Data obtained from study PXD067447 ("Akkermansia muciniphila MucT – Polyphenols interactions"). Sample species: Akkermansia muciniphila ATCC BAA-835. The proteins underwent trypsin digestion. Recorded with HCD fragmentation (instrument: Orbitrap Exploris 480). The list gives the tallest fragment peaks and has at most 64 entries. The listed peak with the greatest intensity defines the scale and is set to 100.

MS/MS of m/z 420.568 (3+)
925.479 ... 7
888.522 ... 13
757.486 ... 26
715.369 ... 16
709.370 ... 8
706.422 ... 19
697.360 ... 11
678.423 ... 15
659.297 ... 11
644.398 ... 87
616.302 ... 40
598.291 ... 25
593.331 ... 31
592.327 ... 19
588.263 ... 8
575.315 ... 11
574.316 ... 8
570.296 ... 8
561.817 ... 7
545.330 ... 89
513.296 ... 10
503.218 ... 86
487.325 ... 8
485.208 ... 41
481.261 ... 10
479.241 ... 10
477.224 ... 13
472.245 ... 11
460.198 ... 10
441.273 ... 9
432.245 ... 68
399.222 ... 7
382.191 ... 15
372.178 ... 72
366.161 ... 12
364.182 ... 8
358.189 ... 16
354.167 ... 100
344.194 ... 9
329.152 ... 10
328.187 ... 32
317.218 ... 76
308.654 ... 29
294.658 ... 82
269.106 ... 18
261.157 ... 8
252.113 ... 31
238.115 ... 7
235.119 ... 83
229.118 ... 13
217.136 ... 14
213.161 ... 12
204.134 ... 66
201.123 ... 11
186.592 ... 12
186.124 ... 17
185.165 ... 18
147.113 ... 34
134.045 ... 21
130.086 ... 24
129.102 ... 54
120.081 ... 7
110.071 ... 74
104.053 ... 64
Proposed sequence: HPHMIVLDLGK
Certainty: 0.99
Chemical formula: C57H94N16O14S
Bond coverage: 10 of 10
Protein match: Beta-galactosidase (Amuc_1686, B2UM60)
Protein positions: 734-744
Protein's organism: Akkermansia muciniphila
Residues the ladder does not order: none
Assigned peaks:
  104.05 immonium M
  110.07 immonium H
  129.10 y1-H2O
  130.09 y1-NH3
  147.11 y1
  185.17 internal IV-CO
  186.12 y2-H2O
  186.59 b3++
  201.12 internal LD-CO
  204.13 y2
  213.16 internal IV
  229.12 internal LD
  235.12 b2
  252.11 b4++
  269.11 internal HM
  308.65 b5++
  317.22 y3
  328.19 internal VLD
  354.17 b3-H2O
  358.19 b6++
  366.16 internal PHM
  372.18 b3
  382.19 internal HMI
  399.22 internal LDLG
  432.25 y4
  441.27 internal IVLD
  472.25 b8++
  479.24 internal PHMI
  481.26 internal HMIV
  485.21 b4-H2O
  503.22 b4
  513.30 y9++
  545.33 y5
  561.82 y10++
  598.29 b5-H2O
  616.30 b5
  644.40 y6
  697.36 b6-H2O
  715.37 b6
  757.49 y7
  888.52 y8
  925.48 b8-H2O